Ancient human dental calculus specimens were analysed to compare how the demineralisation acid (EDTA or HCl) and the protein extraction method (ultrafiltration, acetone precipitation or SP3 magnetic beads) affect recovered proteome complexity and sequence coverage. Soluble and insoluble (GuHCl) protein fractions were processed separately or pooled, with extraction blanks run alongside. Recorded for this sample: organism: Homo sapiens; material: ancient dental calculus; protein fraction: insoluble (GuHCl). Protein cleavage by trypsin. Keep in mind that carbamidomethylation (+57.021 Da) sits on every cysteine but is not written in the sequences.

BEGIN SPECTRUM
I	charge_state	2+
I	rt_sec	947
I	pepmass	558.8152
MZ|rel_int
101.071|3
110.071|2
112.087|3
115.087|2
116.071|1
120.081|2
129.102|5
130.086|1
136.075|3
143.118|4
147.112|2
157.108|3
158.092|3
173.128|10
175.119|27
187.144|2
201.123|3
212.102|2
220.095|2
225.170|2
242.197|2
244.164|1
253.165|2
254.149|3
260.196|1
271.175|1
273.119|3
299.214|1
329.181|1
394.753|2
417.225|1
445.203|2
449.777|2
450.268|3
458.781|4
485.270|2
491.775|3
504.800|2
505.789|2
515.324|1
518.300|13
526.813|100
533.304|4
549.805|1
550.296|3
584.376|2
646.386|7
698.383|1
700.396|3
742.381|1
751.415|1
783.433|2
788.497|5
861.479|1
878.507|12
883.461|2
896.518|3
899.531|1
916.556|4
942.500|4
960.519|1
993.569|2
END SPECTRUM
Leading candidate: RLM[+15.9949]PLTVDR
Match probability: 0.90
Other contenders: n/a
Modified residues: oxidation on M3
Theoretical neutral mass: 1115.6121 Da
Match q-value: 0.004
Measured neutral mass: 1115.616 Da
Fragment ions: 112.09 Imm-R-NH3; 157.11 y(1)-H2O; 158.09 y(1)-NH3; 175.12 y(1); 242.20 a(2); 253.17 b(2)-NH3; 273.12 y(2)-NH3; 417.23 b(3); 526.81 p-CH4SO²⁺; 549.81 p-H2O²⁺; 550.30 p-NH3²⁺; 700.40 y(6); 783.43 y(7)-CH4SO; 878.51 b(8)-CH4SO; 896.52 y(8)-CH4SO; 942.50 b(8); 960.52 y(8)